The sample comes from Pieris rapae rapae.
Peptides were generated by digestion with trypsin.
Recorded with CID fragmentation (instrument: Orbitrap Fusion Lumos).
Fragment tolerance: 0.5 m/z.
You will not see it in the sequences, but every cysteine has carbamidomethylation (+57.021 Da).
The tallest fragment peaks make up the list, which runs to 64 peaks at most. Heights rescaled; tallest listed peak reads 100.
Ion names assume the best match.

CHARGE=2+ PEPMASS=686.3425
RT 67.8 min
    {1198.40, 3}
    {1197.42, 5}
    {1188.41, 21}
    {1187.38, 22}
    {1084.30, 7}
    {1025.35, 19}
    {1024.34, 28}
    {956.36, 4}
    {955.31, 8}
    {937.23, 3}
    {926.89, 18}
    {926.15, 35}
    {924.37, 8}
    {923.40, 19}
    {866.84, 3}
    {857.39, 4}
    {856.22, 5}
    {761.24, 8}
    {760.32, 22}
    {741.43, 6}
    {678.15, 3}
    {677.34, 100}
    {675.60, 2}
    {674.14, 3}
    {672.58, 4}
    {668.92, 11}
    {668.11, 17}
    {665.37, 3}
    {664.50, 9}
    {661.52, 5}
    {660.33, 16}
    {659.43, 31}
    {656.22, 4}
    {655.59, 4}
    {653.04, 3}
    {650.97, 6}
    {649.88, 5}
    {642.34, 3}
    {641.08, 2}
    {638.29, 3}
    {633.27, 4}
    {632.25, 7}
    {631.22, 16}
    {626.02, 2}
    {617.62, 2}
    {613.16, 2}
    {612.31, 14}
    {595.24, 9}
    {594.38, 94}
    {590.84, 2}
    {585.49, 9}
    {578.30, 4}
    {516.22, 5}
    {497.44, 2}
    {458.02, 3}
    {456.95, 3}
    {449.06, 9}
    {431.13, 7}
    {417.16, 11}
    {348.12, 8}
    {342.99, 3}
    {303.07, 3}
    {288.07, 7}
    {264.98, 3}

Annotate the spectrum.
288.07 y2 +LR; 417.16 y3 +E; 516.22 y4 +V; 631.22 y5 +D; 760.32 y6 +E; 923.40 y7 +Y; 1024.34 y8 +T; 1187.38 y9 +Y; 594.38 y9 2+; 348.12 b3 +AIY; 449.06 b4 +T; 612.31 b5 +Y; 856.22 b7 +ED; 955.31 b8 +V; 1084.30 b9 +E; 1197.42 b10 +L; 431.13 b4-H2O; 677.34 p-H2O 2+; 632.25 y5 iso1; 761.24 y6 iso1; 924.37 y7 iso1; 956.36 b8 iso1; 1025.35 y8 iso1; 1198.40 b10 iso1

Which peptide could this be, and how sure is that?
AIYTYEDVELR
Estimated confidence: 0.99

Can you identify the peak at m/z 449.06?
Peak m/z 449.06 -> b4: the first 4 residues (AIYT), charge 1+.